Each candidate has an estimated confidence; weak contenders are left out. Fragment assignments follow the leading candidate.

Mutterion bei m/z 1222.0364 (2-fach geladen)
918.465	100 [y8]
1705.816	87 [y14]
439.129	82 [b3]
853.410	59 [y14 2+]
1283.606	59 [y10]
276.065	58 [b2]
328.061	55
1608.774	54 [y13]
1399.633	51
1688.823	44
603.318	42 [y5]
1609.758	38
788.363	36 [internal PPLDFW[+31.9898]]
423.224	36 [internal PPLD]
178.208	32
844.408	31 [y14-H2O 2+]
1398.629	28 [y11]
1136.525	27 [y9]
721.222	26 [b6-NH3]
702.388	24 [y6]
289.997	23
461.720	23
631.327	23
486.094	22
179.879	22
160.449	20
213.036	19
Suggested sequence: C[+57.0215]DYANNPPLDFW[+31.9898]SEVNSNLR
P(correct): 0.90
Lower-ranked matches: none close
Modifications: carbamidomethylation on C1 and dioxidation on W12; Molecular formula: C105H151N29O37S; Calculated mass: 2442.0546 Da; Error: +1.5 ppm; From protein: Candidate alpha glycosidase Glycoside hydrolase family 13 (Fjoh_1208, A5FKN4); Residues: 204-223; Taxon: Flavobacterium johnsoniae; Order not shown by the fragments: C1-D2, A4-N6, P8-L9, S13-E14, N16-R20

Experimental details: The sample was prepared from Flavobacterium johnsoniae UW101. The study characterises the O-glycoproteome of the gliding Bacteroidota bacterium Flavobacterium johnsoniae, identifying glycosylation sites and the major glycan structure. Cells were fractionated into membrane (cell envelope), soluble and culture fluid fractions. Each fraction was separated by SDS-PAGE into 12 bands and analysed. Cleavage enzyme: trypsin. Data were collected on Orbitrap Fusion Lumos.